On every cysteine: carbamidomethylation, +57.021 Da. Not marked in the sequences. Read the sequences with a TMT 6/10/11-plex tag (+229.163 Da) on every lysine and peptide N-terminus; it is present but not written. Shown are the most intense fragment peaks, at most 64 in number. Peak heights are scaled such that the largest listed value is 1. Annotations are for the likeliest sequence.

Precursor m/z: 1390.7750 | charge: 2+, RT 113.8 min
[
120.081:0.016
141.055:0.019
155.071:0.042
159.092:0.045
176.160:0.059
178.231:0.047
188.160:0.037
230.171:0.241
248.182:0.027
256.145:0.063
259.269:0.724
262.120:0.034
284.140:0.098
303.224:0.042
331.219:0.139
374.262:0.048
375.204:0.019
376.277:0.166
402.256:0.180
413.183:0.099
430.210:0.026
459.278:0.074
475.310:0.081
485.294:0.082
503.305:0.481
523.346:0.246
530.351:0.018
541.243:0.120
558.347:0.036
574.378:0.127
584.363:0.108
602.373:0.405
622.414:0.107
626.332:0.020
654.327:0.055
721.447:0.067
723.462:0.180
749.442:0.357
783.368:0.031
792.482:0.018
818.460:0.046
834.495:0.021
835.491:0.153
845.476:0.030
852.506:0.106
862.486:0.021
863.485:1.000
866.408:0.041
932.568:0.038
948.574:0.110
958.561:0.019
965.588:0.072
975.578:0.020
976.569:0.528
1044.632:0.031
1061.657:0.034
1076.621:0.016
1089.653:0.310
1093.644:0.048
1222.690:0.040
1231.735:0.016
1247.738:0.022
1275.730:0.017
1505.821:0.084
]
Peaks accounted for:
376.277	y1 +K
523.346	y2 +F
622.414	y3 +V
723.462	y4 +T
852.506	y5 +E
965.588	y6 +L
1093.644	y7 +Q
1222.690	y8 +E
1505.821	y10 +PW
331.219	b1 +T
402.256	b2 +A
503.305	b3 +T
602.373	b4 +V
749.442	b5 +F
863.485	b6 +N
976.569	b7 +I
1089.653	b8 +I
1275.730	b9 +W
834.495	y5-H2O
1076.621	y7-NH3
485.294	b3-H2O
584.363	b4-H2O
845.476	b6-H2O
958.561	b7-H2O
303.224	a1
374.262	a2
475.310	a3
574.378	a4
721.447	a5
835.491	a6
948.574	a7
1061.657	a8
1247.738	a9
256.145	internal-WP-CO
262.120	internal-FN
284.140	internal-WP
375.204	internal-FNI
413.183	internal-PWE
541.243	internal-PWEQ
654.327	internal-PWEQL
783.368	internal-PWEQLE
120.081	imm(F)
159.092	imm(W)
230.171	tag ion
Match: TATVFNIIWPWEQLETVFK
Posterior probability: 99%
Alternatives: none close
Theoretical neutral mass: 2779.5355 Da | Matched intensity: 82% | Bonds covered: 17 of 18 | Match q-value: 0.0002 | Neutral mass: 2779.535 Da | Order not shown by the fragments: P10-W11

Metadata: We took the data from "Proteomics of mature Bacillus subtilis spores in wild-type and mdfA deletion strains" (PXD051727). This one is from Bacillus subtilis PY79. The sample: strain: PY79; material: mature spores; extract: high pH reversed-phase peptide fraction; fraction: 8. Proteins were subjected to digestion with trypsin. Recorded on Orbitrap Fusion.